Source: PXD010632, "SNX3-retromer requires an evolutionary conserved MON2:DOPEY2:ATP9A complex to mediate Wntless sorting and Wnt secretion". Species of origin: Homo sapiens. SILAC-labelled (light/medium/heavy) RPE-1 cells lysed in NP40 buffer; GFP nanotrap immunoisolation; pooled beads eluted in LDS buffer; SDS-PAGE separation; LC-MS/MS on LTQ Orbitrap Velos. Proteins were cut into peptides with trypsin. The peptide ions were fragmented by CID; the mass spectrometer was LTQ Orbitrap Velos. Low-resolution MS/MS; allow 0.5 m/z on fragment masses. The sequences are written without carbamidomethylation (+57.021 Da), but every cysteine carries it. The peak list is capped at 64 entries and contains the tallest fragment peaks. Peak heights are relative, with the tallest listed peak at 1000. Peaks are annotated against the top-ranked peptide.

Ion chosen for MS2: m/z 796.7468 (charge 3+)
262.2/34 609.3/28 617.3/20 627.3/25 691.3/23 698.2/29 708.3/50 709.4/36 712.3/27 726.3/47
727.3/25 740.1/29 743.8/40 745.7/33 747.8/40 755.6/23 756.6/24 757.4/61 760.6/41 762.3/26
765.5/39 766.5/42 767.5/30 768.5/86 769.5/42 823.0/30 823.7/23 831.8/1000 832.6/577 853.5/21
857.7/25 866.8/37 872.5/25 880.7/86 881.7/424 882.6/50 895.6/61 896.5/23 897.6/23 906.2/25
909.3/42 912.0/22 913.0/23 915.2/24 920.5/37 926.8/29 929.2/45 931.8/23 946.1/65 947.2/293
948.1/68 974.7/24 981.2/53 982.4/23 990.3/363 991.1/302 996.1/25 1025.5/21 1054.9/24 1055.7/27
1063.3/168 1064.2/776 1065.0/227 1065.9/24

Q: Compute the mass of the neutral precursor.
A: Neutral mass = 3 × (m/z − 1.00728) = 2387.219 Da.

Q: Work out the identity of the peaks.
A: 768.5 is y6+; 691.3 is y11++; 831.8 is y14++ +PAL; 881.7 is y15++ +V; 947.2 is y16++ +M; 990.3 is y17++ +S; 1064.2 is y18++ +F; 262.2 is b2+ +TC; 726.3 is b6+; 609.3 is b5-H2O+; 708.3 is b6-H2O+; 727.3 is b6+ isotope; 769.5 is y6+ isotope

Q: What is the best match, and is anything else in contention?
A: TCFSMVPALQQELDSR(+6.02)PQLR(+6.02), 0.99